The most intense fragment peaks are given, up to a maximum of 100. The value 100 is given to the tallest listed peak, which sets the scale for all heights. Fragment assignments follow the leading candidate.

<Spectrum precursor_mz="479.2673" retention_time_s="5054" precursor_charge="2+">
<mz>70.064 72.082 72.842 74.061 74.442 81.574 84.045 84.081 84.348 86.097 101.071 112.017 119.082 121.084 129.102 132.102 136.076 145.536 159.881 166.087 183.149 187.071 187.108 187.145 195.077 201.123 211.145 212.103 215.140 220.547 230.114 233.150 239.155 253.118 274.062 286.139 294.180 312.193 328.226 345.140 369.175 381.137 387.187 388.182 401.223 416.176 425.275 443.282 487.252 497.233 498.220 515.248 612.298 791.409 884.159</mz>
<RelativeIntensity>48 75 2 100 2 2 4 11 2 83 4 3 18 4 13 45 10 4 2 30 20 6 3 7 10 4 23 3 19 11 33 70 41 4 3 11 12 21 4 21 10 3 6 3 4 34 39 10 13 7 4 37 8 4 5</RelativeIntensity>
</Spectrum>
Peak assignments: [(70.064, "P immonium"), (72.082, "V immonium"), (74.061, "a_1"), (84.045, "Q-17 immonium"), (86.097, "L/I immonium"), (101.071, "Q immonium"), (132.102, "y_1"), (183.149, "internal PL-28"), (187.071, "internal DA"), (211.145, "internal PL"), (212.103, "b_2-18"), (215.140, "y_2-18"), (230.114, "b_2"), (233.150, "y_2"), (286.139, "internal DAV"), (294.180, "internal PLT-18"), (312.193, "internal PLT"), (328.226, "y_3-18"), (345.140, "b_3"), (388.182, "a_4"), (416.176, "b_4"), (425.275, "y_4-18"), (443.282, "y_4"), (487.252, "a_5"), (497.233, "b_5-18"), (498.220, "b_5-17"), (515.248, "b_5"), (612.298, "b_6")]
Shortlist:
#1 TQDAVPLTL (confidence 0.99)
Elemental formula: C42H72N10O15 | Explained intensity: 77% | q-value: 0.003 | Organism: Homo sapiens | Residues the ladder does not order: T1-Q2

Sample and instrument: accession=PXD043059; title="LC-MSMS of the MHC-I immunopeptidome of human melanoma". The sample was taken from Homo sapiens. No protease was added before measurement. Mass spectrometer: orbitrap.